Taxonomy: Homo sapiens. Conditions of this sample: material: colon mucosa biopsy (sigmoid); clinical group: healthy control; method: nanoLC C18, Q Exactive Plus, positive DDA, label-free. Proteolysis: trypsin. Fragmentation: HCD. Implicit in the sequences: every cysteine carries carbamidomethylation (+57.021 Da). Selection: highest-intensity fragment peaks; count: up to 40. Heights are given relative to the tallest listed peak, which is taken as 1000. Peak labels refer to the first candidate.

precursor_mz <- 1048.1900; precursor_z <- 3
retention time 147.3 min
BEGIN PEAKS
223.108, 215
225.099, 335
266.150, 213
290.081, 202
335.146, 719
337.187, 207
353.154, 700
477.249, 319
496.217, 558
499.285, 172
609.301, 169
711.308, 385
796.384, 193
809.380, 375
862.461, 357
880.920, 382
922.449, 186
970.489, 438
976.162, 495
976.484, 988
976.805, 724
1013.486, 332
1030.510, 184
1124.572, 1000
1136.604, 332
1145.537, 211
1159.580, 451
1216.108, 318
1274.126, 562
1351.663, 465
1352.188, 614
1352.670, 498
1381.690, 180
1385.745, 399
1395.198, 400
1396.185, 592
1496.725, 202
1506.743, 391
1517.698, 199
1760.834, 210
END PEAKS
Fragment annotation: 335.146 b3-H2O | 353.154 b3 | 477.249 y4 | 711.308 b7 | 809.380 y8 | 922.449 y9 | 1136.604 y11 | 1159.580 y22^2+ | 1216.108 y23^2+ | 1274.126 b25-NH3^2+ | 1351.663 y26^2+ | 1395.198 y27^2+ | 1396.185 b28-H2O^2+
Hits:
1. SQHSGVDICINNAGLARPDTLLSGSTSGWK via the M+1 peak (very likely)
Modifications: only the fixed ones; Monoisotopic mass: 3140.5309 Da; Bond coverage: 8 of 29; Protein match: Dehydrogenase/reductase SDR family member 11 (DHRS11, Q6UWP2); Residues: 86-115; Neutral mass: 3141.548 Da (M+1 peak)